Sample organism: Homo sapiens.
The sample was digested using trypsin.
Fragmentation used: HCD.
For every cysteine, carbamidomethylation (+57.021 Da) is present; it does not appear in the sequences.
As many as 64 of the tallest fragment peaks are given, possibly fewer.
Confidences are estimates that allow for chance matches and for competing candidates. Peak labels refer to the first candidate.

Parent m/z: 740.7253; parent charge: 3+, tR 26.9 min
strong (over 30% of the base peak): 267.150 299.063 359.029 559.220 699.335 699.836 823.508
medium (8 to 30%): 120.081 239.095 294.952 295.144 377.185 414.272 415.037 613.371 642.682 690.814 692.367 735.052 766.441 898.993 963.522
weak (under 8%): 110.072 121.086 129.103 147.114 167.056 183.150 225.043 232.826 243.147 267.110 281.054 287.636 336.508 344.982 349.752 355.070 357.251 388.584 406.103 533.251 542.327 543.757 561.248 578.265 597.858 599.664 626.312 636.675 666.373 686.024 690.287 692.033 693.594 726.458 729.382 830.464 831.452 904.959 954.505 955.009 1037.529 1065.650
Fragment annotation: 147.114 y1 +K, 357.251 y3 +PL, 414.272 y4 +G, 542.327 y5 +Q, 613.371 y6 +A, 726.458 y7 +L, 823.508 y8 +P, 1065.650 y10 +NK, 597.858 y11^2 +E, 666.373 y12^2 +H, 830.464 y15^2 +EKA, 898.993 y16^2 +H, 599.664 y16^3, 963.522 y17^2 +E, 642.682 y17^3, 295.144 b2 +FF, 561.248 b4 +EH, 690.287 b5 +E, 578.265 b9^2, 699.335 b11^2 +NK, 1037.529 b18^2, 129.103 y1-H2O, 954.505 y17-H2O^2, 955.009 y17-NH3^2, 690.814 b11-NH3^2, 267.150 a2, 533.251 a4, 735.052 parent-NH3^3, 243.147 internal NK, 267.110 internal EH, 110.072 H immonium, 120.081 F immonium, 121.086 F immonium iso1, 699.836 b11^2 iso1
Peptide matches:
1. FFEHEKAHENKPLAQGPLK: 99%
Chemical formula: C102H154N28O28 | Theoretical neutral mass: 2219.1487 Da | Error: +2.4 ppm | Matched intensity: 60% | Protein match: Cytosolic 5'-nucleotidase 1A (NT5C1A, Q9BXI3) | Species: Homo sapiens